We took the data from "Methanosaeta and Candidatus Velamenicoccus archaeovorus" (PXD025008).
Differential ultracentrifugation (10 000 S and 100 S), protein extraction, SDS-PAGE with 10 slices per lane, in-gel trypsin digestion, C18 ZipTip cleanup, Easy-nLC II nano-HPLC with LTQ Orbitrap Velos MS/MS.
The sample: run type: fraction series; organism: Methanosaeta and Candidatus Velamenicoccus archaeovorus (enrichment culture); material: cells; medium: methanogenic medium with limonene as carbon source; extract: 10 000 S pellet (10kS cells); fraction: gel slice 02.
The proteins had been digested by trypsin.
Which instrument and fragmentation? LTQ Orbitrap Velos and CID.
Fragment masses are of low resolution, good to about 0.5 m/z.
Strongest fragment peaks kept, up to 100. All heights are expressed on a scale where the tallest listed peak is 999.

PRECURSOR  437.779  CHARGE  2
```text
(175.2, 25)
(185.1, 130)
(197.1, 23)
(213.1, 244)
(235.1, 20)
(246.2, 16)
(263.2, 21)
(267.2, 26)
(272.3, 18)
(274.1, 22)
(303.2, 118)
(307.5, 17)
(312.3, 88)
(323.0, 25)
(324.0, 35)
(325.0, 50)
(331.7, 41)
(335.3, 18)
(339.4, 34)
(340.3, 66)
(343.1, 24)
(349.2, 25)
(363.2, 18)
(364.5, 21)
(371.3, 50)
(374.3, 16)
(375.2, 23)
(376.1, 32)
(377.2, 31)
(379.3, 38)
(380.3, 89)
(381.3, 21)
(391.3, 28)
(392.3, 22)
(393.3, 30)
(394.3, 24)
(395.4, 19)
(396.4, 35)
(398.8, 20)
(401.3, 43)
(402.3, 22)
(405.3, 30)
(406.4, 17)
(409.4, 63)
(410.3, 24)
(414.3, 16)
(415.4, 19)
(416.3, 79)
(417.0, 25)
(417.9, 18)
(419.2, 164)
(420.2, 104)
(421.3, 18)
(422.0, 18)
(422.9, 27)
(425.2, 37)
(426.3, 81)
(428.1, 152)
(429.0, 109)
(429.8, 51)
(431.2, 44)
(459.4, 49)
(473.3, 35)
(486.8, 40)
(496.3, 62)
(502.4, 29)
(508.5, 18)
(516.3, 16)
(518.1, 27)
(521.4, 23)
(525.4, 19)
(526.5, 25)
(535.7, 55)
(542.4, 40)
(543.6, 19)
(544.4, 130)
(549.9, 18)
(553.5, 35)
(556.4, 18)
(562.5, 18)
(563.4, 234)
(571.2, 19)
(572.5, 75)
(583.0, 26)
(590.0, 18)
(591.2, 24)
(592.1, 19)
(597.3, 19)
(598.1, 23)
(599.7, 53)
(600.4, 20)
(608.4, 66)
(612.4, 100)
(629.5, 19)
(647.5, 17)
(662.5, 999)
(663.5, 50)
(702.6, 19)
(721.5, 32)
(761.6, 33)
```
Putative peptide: IVVFIGAR
ID confidence: very high
Share of listed intensity explained: 42%
Neutral mass: 873.543 Da
Residues the ladder does not order: I1-V2, G6-A7
Peak assignments: {"y1": 175.2, "a2": 185.1, "b2": 213.1, "y3": 303.2, "b3": 312.3, "y4": 416.3, "b4": 459.4, "a5": 544.4, "y5": 563.4, "b5": 572.5, "y6": 662.5, "y6 isotope": 663.5}